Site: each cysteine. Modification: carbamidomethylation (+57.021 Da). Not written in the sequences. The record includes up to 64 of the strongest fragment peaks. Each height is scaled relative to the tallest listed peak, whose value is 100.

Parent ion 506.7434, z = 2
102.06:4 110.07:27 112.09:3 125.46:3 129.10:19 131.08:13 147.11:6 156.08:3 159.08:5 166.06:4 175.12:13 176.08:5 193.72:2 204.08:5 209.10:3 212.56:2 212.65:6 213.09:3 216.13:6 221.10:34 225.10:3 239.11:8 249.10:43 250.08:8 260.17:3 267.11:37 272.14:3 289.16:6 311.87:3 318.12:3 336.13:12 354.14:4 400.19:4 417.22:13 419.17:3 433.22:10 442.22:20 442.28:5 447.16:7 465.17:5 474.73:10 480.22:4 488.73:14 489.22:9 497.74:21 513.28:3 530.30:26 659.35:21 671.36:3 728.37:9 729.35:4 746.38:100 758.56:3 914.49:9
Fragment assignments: y1 +R (175.12), y2 +N (289.16), y3 +Q (417.22), y4 +L (530.30), y5 +E (659.35), y6 +S (746.38), y7^2+ +H (442.22), b2 +EH (267.11), b3 +S (354.14), y2-NH3 (272.14), y3-NH3 (400.19), y4-NH3 (513.28), y6-H2O (728.37), y6-NH3 (729.35), y7-H2O^2+ (433.22), b2-H2O (249.10), b3-H2O (336.13), b4-H2O (465.17), a1 (102.06), a2 (239.11), precursor-H2O^2+ (497.74), internal HS (225.10), Imm-H (110.07), Imm-R-NH3 (112.09)
Leading candidate: EHSELQNR (very high)
Mods: none | Matched intensity: 66% | Bonds covered: 7 of 7 | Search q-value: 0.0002 | Protein's organism: Mus musculus | Order taken from the database: none

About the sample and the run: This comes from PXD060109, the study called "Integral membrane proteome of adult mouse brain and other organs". The sample comes from Mus musculus. Recorded for this sample: genotype: wild type; material: bladder; extract: integral membrane fraction (carbonate-extracted); time: adult. The protease here was trypsin.